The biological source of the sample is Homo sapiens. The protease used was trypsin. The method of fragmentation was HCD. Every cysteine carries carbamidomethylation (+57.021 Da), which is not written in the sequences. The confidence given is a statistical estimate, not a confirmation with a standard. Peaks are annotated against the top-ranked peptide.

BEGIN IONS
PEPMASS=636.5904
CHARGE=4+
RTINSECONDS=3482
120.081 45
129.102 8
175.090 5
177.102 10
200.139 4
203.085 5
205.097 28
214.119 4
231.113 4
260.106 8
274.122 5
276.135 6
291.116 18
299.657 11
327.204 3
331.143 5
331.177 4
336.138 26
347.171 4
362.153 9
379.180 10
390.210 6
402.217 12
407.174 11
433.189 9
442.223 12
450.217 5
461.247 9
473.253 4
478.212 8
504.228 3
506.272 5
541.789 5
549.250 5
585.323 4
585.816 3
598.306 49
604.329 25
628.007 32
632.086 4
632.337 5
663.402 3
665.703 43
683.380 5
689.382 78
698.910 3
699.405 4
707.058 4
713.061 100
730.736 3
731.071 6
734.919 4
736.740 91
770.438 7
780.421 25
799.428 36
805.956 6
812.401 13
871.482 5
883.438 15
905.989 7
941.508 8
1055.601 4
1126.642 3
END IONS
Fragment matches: 390.210 y3 +TNR | 461.247 y4 +A | 598.306 y5 +H | 299.657 y5++ | 812.401 y7 +VD | 883.438 y8 +A | 442.223 y8++ | 506.272 y9++ +K | 541.789 y10++ +A | 683.380 y13++ +GII | 585.323 y16+++ +TMR | 905.989 y17++ +G | 604.329 y17+++ | 941.508 y18++ +A | 628.007 y18+++ | 665.703 y19+++ +L | 689.382 y20+++ +A | 713.061 y21+++ +A | 736.740 y22+++ +A | 780.421 y23+++ +M | 799.428 y24+++ +G | 205.097 b2 +FG | 336.138 b3 +M | 407.174 b4 +A | 478.212 b5 +A | 549.250 b6 +A | 177.102 a2 | 379.180 a4 | 450.217 a5 | 632.086 precursor-H2O++++ | 632.337 precursor-NH3++++ | 175.090 internal MA-CO | 200.139 internal AK | 203.085 internal MA | 214.119 internal AAA | 260.106 internal GMA | 274.122 internal MAA | 327.204 internal AAAL | 331.143 internal GMAA | 120.081 imm. F
Likeliest peptide: FGMAAALAGTMRGIIAKAVDHATNR
ID confidence: almost certain
Modifications: none
Molecular formula: C109H183N35O31S2
Intensity explained: 85%
Source protein: Very long-chain specific acyl-CoA dehydrogenase, mitochondrial (ACADVL, P49748)
Protein's organism: Homo sapiens
Precursor neutral mass: 2542.332 Da
Stretches of unproven order: T10-R12, G13-I15, V19-D20, T23-R25